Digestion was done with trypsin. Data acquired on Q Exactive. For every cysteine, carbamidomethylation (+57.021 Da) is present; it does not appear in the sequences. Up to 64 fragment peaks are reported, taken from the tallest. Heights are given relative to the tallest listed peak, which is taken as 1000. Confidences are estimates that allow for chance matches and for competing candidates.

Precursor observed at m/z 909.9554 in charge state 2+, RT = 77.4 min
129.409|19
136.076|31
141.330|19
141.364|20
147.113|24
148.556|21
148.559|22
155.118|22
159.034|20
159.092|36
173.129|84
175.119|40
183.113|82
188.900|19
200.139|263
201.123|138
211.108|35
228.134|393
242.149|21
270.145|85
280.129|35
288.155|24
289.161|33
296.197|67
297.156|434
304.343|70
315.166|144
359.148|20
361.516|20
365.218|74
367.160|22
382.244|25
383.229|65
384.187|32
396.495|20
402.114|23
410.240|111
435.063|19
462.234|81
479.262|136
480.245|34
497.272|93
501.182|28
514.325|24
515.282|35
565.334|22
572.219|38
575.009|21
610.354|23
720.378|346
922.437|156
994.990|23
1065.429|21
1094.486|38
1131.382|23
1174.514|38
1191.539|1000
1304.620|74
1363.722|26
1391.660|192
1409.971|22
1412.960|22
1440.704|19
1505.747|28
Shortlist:
- NLSISLPGDSDGFQVNR (99%)
Modifications: none
Elemental formula: C77H123N23O28
Monoisotopic mass: 1817.8908 Da
Precursor error: +3.0 ppm
Intensity explained: 74%
Backbone bonds with an ion: 10 of 16
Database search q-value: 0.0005
Observed mass: 1817.896 Da
Peptide ends: one end was not made by the enzyme
Stretches of unproven order: N1-L2, G8-D9, S10-D11, G12-V15
Annotation:
ion	m/z
y1	175.12
y2	289.16
y6	720.38
y8	922.44
y10	1094.49
y11	1191.54
y12	1304.62
y13	1391.66
b2	228.13
b3	315.17
b5	515.28
y11-NH3	1174.51
b2-NH3	211.11
b3-H2O	297.16
b4-H2O	410.24
b5-H2O	497.27
b6-H2O	610.35
a2	200.14
internal LS-CO	173.13
internal LS-H2O	183.11
internal LS	201.12
internal SIS-H2O	270.15
internal SIS	288.16